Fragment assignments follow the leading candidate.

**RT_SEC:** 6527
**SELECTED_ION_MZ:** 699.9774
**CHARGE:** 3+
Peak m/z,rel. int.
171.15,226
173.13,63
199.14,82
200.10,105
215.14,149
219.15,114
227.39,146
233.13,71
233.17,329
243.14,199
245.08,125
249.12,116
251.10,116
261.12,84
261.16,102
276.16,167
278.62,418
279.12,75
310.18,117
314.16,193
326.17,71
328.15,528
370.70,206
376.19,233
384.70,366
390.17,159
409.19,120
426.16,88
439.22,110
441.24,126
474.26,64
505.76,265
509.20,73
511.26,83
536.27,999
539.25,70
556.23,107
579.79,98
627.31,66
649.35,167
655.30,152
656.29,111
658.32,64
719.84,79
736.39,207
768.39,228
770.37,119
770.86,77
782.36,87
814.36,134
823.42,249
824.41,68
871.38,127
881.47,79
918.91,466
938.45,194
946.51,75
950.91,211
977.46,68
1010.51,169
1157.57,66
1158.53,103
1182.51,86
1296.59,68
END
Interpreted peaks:
276.16 → y2 +EK
439.22 → y3 +Y
536.27 → y4 +P
649.35 → y5 +L
736.39 → y6 +S
823.42 → y7 +S
938.45 → y8 +D
1182.51 → y10 +DE
656.29 → y11++ +E
261.16 → b2 +FI
376.19 → b3 +D
539.25 → b4 +Y
233.17 → a2
511.26 → a4
390.17 → int. PYE
426.16 → int. DYF
Peptide call: FIDYFTEDEDSSLPYEK [0.99]
Modified residues: none; Formula: C96H132N18O35; Bonds covered: 12 of 16; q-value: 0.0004; Protein's organism: Streptococcus pneumoniae; Neutral mass: 2096.910 Da

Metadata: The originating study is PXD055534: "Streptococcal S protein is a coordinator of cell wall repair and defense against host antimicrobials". The biological material was derived from Streptococcus pneumoniae D39. The sample: strain: D39; material: cell lysate; medium: C+Y medium; time: exponential phase (OD600 0.2); extract: GFP-Trap pull-down. For digestion, trypsin was used. The peptides were measured on Orbitrap Exploris 480.